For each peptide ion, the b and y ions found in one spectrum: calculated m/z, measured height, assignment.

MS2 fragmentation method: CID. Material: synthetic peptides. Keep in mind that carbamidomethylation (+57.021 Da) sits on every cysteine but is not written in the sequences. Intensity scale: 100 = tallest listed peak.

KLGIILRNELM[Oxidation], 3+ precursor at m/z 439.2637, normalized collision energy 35
575.869 | 100 "b10++"
525.376 | 2 "b5+"
519.327 | 6 "b9++"
454.806 | 1 "b8++"
412.292 | 4 "b4+"
397.784 | 1 "b7++"
279.137 | 2 "y2+"
166.053 | 10 "y1+"